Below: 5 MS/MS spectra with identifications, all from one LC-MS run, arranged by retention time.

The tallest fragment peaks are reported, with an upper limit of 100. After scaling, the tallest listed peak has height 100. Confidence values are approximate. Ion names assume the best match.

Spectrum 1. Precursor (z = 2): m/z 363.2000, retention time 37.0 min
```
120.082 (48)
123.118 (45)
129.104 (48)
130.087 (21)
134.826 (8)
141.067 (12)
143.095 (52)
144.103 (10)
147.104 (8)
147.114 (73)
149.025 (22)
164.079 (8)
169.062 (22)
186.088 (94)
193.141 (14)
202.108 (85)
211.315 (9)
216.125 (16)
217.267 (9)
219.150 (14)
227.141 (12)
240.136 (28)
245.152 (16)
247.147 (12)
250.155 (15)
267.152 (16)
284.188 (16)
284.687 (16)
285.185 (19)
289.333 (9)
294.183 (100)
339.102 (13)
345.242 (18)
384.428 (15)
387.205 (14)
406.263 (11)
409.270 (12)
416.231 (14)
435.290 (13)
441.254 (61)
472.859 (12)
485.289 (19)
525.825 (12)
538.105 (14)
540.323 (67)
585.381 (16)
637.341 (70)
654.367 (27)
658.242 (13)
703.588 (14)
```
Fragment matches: y1 +K at 147.11; y2 +F at 294.18; y3 +F at 441.25; y4 +V at 540.32; y5 +N at 654.37; b2 +AN at 186.09; y1-18 at 129.10; y1-17 at 130.09; y5-17 at 637.34; b2-17 at 169.06; int(VF-28) at 219.15; int(VF) at 247.15; immonium F at 120.08
Leading candidate: ANVFFK (good)
Chemical formula: C36H52N8O8
Explained intensity: 50%
Protein's organism: Homo sapiens
Precursor neutral mass: 724.385 Da

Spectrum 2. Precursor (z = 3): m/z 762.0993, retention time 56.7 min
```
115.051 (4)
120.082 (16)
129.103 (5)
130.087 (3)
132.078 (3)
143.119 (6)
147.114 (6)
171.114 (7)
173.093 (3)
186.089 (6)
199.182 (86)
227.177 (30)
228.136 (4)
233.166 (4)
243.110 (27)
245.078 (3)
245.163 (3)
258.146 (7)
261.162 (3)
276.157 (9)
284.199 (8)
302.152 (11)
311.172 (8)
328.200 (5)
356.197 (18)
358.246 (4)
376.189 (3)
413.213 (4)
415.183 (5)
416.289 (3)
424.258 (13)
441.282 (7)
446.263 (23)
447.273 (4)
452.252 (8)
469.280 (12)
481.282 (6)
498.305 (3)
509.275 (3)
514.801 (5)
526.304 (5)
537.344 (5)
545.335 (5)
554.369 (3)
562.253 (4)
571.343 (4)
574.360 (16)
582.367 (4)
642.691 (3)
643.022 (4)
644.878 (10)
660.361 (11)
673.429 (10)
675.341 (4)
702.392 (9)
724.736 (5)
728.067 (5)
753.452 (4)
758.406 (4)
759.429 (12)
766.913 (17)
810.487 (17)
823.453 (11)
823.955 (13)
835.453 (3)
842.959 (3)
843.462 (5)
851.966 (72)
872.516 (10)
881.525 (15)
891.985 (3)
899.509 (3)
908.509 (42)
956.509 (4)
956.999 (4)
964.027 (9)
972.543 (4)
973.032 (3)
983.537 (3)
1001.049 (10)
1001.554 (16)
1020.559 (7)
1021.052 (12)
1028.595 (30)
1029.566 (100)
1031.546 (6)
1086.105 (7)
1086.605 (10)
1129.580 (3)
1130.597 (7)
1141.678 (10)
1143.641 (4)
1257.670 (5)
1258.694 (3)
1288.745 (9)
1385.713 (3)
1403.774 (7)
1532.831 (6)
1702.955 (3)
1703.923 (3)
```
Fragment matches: y1 +K at 147.11; y2 +E at 276.16; y4 +GI at 446.26; y5 +K at 574.36; y6 +V at 673.43; y7 +H at 810.49; y9 +FA at 1028.60; y9^2 at 514.80; y10 +I at 1141.68; y10^2 at 571.34; y11 +F at 1288.75; y11^2 at 644.88; y12^2 +D at 702.39; y13 +E at 1532.83; y13^2 at 766.91; y14^2 +L at 823.45; y15^2 +G at 851.97; y16^2 +L at 908.51; y17^2 +Q at 972.54; y18^2 +G at 1001.05; y19^2 +G at 1029.57; y20^2 +L at 1086.11; b2 +LL at 227.18; b3 +G at 284.20; b5 +GQ at 469.28; b6 +L at 582.37; b13 at 1403.77; y1-18 at 129.10; y1-17 at 130.09; y2-18 at 258.15; y13-17^2 at 758.41; y15-18^2 at 842.96; y16-18^2 at 899.51; y17-17^2 at 964.03; y19-18^2 at 1020.56; y19-17^2 at 1021.05; b5-17 at 452.25; a2 at 199.18; a5 at 441.28; a6 at 554.37; int(GG) at 115.05; int(LG-28) at 143.12; int(LG) at 171.11; int(GQ) at 186.09; int(LGG) at 228.14; int(FI-28) at 233.17; int(GGQ) at 243.11; int(ED) at 245.08; int(FI) at 261.16; int(LGGQ) at 356.20; int(DFI) at 376.19; int(GLED) at 415.18; immonium F at 120.08; y14^2 iso1 at 823.96; y15-18^2 iso1 at 843.46; y18^2 iso1 at 1001.55; y20^2 iso1 at 1086.61
Leading candidate: LLGGQLGLEDFIFAHVKGIEK (firm)
Chemical formula: C107H170N26O29
Explained intensity: 78%
Protein's organism: Homo sapiens
Precursor neutral mass: 2283.276 Da

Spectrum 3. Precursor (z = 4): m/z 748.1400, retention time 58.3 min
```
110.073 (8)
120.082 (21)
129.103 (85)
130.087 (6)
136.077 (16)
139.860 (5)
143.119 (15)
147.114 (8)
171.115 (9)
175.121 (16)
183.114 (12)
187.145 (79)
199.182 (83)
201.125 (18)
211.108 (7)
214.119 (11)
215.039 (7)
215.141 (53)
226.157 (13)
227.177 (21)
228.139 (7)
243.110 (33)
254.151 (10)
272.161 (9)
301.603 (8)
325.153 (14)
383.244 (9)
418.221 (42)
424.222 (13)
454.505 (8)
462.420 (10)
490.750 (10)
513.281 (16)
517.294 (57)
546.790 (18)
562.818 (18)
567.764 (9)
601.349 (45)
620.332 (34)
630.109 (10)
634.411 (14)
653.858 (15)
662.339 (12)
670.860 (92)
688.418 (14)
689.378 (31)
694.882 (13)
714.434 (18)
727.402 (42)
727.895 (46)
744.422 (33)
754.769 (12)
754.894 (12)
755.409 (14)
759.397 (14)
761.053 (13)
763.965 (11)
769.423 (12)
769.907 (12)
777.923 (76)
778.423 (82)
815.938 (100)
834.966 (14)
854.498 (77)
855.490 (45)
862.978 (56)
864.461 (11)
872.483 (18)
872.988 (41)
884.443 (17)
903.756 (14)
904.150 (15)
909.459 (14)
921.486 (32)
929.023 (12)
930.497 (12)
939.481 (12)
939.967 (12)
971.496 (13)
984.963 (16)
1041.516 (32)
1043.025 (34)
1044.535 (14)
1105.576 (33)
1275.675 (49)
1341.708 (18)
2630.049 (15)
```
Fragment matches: y1 +R at 175.12; y5 at 634.41; y7 +GY at 854.50; y10^2 +NGV at 562.82; y11^2 +D at 620.33; y12^2 +T at 670.86; y13^2 +I at 727.40; y14^2 +T at 777.92; y16^2 +GL at 862.98; y12-17^2 at 662.34; b2-18 at 211.11; b3-18 at 325.15; b4-18 at 424.22; b10-17^2 at 567.76; b15-18^2 at 815.94; a2 at 201.13; int(GVG) at 214.12; immonium F at 120.08; immonium Y at 136.08; y14^2 iso1 at 778.42
Leading candidate: EVNVYKSEDSLGLTITDNGVGYAFIKR isolated at M+1 (good)
Chemical formula: C133H210N34O44
Explained intensity: 33%
Protein's organism: Homo sapiens
Precursor neutral mass: 2988.531 Da (M+1 peak)

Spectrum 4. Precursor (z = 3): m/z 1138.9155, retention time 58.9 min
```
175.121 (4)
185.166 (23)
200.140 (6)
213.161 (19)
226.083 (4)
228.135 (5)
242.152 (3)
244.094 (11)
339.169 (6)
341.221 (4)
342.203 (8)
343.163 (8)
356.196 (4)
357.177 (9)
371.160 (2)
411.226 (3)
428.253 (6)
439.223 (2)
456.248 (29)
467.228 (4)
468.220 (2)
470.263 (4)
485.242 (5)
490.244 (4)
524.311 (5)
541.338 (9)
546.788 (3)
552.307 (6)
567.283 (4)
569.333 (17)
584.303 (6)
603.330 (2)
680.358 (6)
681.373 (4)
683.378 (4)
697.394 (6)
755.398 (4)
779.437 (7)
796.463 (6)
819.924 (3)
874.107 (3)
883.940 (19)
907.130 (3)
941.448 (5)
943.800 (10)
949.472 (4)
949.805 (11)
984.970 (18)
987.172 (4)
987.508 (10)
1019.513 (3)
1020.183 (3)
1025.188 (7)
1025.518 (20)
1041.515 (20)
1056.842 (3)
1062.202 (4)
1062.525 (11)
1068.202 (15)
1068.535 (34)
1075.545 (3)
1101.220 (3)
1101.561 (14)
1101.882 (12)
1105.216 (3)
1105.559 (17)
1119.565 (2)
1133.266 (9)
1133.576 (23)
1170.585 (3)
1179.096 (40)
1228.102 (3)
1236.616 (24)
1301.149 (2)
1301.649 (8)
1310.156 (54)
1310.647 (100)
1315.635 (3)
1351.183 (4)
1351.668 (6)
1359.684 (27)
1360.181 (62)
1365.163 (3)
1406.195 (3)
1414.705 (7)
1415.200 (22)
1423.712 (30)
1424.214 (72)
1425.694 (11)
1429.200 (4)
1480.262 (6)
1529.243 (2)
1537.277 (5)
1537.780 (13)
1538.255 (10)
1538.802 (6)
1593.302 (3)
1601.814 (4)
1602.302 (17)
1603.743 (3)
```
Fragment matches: y1 +R at 175.12; y7^2 at 490.24; y8^2 +L at 546.79; y9^2 +I at 603.33; y14^2 at 883.94; y15^2 +D at 941.45; y16^2 +S at 984.97; y17^2 +L at 1041.52; y19^2 +FK at 1179.10; y20^2 +D at 1236.62; y21^2 +F at 1310.16; y22^2 +V at 1359.68; y23^2 +Q at 1423.71; y24^2 +I at 1480.26; y25^2 +N at 1537.28; y25^3 at 1025.19; y26^2 +E at 1601.81; y26^3 at 1068.20; y27^3 +V at 1101.22; b2 +IV at 213.16; b3 +E at 342.20; b4 +N at 456.25; b5 +I at 569.33; b6 +Q at 697.39; b7 +V at 796.46; b17^2 at 1019.51; b19^2 +AT at 1105.56; y8-17 at 1075.55; y19-17^2 at 1170.59; y20-17^2 at 1228.10; y21-18^2 at 1301.15; y21-17^2 at 1301.65; y22-17^2 at 1351.18; y23-18^2 at 1414.71; y23-17^2 at 1415.20; y26-17^2 at 1593.30; b4-17 at 439.22; b5-17 at 552.31; b6-17 at 680.36; b7-17 at 779.44; a2 at 185.17; a4 at 428.25; a5 at 541.34; int(NI-28) at 200.14; int(EN-18) at 226.08; int(NI) at 228.14; int(IQ) at 242.15; int(EN) at 244.09; int(ENI-18) at 339.17; int(IQV) at 341.22; int(VEN) at 343.16; int(NIQ) at 356.20; int(ENI) at 357.18; int(ENIQ) at 485.24; y25^3 iso1 at 1025.52; y26^3 iso1 at 1068.54; y21^2 iso1 at 1310.65; y22^2 iso1 at 1360.18; y23^2 iso1 at 1424.21; y25^2 iso1 at 1537.78
Leading candidate: IVENIQVFDFKLSDEEMATILSFNRNWR (firm)
Chemical formula: C154H236N40O46S
Explained intensity: 78%
Precursor neutral mass: 3413.725 Da

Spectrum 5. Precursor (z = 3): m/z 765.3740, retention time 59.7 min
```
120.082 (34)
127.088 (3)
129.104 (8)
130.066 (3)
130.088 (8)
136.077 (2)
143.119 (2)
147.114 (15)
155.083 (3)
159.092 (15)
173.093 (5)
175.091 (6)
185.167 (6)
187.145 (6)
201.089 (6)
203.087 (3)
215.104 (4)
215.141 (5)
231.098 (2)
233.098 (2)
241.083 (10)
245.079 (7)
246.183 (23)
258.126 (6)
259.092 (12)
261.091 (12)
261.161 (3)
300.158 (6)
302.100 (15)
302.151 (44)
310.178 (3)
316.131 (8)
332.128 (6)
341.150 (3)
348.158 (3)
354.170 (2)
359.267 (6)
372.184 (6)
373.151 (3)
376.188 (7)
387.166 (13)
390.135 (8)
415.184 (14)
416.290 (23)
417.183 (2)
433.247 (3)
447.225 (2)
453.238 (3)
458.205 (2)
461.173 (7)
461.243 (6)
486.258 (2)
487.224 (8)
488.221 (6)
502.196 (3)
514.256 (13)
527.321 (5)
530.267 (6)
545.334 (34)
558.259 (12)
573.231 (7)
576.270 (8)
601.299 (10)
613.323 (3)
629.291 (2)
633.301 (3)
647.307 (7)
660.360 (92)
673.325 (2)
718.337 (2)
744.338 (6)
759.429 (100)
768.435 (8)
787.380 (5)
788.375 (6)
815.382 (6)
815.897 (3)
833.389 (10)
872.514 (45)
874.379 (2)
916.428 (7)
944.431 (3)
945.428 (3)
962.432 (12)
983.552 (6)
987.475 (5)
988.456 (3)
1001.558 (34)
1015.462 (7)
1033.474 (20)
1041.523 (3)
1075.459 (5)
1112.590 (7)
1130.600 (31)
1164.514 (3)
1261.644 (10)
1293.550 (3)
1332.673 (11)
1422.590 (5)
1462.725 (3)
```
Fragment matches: y1 +K at 147.11; y2 +V at 246.18; y3 +L at 359.27; y4 +G at 416.29; y5 +E at 545.33; y6 +D at 660.36; y7 +V at 759.43; y8 +L at 872.51; y9 +E at 1001.56; y10 +E at 1130.60; y11 +M at 1261.64; y12 +A at 1332.67; b2 +(+42.01)-GT at 201.09; b3 +F at 348.16; b4 +L at 461.24; b5 +D at 576.27; b6 +A at 647.31; b7 +W at 833.39; b8 +E at 962.43; b9 +A at 1033.47; b10 +M at 1164.51; b11 +E at 1293.55; b12 +E at 1422.59; y1-18 at 129.10; y1-17 at 130.09; y5-18 at 527.32; y9-18 at 983.55; y10-18 at 1112.59; y14-17^2 at 815.90; b5-18 at 558.26; b6-18 at 629.29; b7-18 at 815.38; b9-18 at 1015.46; a2 at 173.09; a4 at 433.25; int(AM-28) at 175.09; int(AM) at 203.09; int(VD) at 215.10; int(ME-28) at 233.10; int(DE) at 245.08; int(AW) at 258.13; int(ME) at 261.09; int(FL) at 261.16; int(LDA) at 300.16; int(DEG) at 302.10; int(WE) at 316.13; int(EAM) at 332.13; int(DAW) at 373.15; int(FLD) at 376.19; int(AWE) at 387.17; int(MEE) at 390.14; int(DEGL) at 415.18; int(FLDA) at 447.23; int(AWEA) at 458.21; int(EAME) at 461.17; int(DAWE) at 502.20; immonium F at 120.08; immonium W at 159.09
Leading candidate: (+42.01)-GTFLDAWEAMEELVDEGLVK (firm)
Chemical formula: C103H156N22O35S
Explained intensity: 76%
Protein's organism: Homo sapiens
Precursor neutral mass: 2293.100 Da

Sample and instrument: organism=Homo sapiens. Cleaved with trypsin. Peptide fragmentation: HCD.